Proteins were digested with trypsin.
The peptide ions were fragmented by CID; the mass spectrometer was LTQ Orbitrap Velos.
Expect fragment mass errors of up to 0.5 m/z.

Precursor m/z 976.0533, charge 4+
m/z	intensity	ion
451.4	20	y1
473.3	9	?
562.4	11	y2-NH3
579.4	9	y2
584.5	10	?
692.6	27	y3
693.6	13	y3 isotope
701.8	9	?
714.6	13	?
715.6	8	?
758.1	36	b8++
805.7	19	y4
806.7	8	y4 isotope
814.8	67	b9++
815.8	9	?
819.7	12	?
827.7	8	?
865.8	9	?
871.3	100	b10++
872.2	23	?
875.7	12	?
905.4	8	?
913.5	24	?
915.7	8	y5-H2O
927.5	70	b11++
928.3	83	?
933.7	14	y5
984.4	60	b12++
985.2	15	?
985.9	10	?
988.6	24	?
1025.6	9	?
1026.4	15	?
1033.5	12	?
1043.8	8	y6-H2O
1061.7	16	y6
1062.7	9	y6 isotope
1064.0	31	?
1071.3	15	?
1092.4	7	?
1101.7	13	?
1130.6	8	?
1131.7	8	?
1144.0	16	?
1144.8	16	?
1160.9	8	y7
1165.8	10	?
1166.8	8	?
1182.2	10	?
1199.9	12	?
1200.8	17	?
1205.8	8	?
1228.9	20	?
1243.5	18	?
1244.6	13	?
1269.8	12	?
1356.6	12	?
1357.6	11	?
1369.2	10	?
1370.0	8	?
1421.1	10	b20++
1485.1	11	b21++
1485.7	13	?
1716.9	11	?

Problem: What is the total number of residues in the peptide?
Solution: Peptide length = 26 residues.

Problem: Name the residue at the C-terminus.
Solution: K (lysine).

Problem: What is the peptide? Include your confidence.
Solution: [iTRAQ8plex]-YK[iTRAQ8plex]EDGEALLILLPSEEQGM[Oxidation]VQQLLQK[iTRAQ8plex], high, 90%

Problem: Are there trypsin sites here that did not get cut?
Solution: Total missed: 1 (after K2).

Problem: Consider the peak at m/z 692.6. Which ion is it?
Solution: At m/z 692.6 the ion is y3, which denotes the last 3 residues (LQK), charge 1+.